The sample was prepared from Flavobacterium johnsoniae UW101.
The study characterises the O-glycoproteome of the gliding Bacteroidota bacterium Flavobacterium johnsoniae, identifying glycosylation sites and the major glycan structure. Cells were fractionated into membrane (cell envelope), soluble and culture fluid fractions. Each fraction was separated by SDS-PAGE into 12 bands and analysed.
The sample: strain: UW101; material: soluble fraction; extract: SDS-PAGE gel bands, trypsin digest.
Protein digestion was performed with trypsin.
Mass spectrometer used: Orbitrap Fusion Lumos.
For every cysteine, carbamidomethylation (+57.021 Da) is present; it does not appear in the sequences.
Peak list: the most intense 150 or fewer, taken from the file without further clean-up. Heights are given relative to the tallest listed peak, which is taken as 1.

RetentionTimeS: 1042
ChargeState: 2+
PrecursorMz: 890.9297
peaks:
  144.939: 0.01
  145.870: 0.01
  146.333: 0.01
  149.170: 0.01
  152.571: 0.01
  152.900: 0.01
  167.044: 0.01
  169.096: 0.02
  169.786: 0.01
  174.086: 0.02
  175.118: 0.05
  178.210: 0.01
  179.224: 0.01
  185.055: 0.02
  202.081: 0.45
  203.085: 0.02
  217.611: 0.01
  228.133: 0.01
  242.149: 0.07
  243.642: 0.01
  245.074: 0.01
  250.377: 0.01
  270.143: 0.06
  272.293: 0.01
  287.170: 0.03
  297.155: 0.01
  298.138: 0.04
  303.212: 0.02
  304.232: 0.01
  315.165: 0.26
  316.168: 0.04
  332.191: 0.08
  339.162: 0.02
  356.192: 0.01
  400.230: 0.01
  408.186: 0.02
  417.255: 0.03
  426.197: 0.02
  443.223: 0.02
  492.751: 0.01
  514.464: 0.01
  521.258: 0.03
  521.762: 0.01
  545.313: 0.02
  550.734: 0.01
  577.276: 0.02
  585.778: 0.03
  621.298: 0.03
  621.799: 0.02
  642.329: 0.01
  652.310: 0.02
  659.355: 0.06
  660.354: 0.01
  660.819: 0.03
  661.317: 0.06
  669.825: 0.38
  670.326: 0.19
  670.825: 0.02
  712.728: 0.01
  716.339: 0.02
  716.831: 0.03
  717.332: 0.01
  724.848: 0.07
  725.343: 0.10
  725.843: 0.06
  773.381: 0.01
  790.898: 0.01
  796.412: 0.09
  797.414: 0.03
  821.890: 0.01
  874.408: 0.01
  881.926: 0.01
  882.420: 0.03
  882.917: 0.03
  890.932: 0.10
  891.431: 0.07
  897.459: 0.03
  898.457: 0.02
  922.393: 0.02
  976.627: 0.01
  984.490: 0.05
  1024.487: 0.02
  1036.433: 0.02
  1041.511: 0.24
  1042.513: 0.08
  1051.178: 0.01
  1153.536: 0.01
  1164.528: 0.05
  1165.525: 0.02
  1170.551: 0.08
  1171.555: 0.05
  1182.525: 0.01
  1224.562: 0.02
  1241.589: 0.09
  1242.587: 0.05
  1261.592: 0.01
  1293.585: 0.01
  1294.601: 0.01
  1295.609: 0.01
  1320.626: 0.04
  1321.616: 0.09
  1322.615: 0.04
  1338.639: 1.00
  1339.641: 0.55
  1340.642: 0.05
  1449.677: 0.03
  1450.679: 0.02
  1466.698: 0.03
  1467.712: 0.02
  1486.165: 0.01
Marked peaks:
175.118 y1 +R
303.212 y2 +K
417.255 y3 +N
545.313 y4 +Q
659.355 y5 +N
796.412 y6 +H
897.459 y7 +T
984.490 y8 +S
492.751 y8 2+
1041.511 y9 +G
521.258 y9 2+
1170.551 y10 +E
585.778 y10 2+
1241.589 y11 +A
621.298 y11 2+
1338.639 y12 +P
669.825 y12 2+
1466.698 y13 +Q
202.081 b2 +SN
315.165 b3 +L
443.223 b4 +Q
400.230 y3-NH3
642.329 y5-NH3
1024.487 y9-NH3
1153.536 y10-NH3
1224.562 y11-NH3
1320.626 y12-H2O
1321.616 y12-NH3
660.819 y12-H2O 2+
661.317 y12-NH3 2+
1449.677 y13-NH3
724.848 y13-H2O 2+
725.343 y13-NH3 2+
185.055 b2-NH3
297.155 b3-H2O
298.138 b3-NH3
426.197 b4-NH3
174.086 a2
287.170 a3
881.926 precursor-H2O 2+
882.420 precursor-NH3 2+
890.932 precursor 2+
169.096 int. PA
228.133 int. NL
242.149 int. LQ
356.192 int. NLQ
203.085 b2 iso1
316.168 b3 iso1
521.762 y9 2+ iso1
621.799 y11 2+ iso1
660.354 y5 iso1
670.326 y12 2+ iso1
670.825 y12 2+ iso2
725.843 y13-NH3 2+ iso1
797.414 y6 iso1
882.917 precursor-NH3 2+ iso1
891.431 precursor 2+ iso1
898.457 y7 iso1
1042.513 y9 iso1
1171.555 y10 iso1
1242.587 y11 iso1
1322.615 y12-NH3 iso1
1339.641 y12 iso1
1340.642 y12 iso2
1450.679 y13-NH3 iso1
1467.712 y13 iso1
First choice: SNLQPAEGSTHNQNKR
Conf.: 99%
Chemical formula: C71H117N27O27; Backbone bonds with an ion: 14 of 15; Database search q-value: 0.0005; From protein: Large ribosomal subunit protein uL15 (rplO, A5FN02); Location: 4-19; Taxon: Flavobacterium johnsoniae; Precursor neutral mass: 1779.845 Da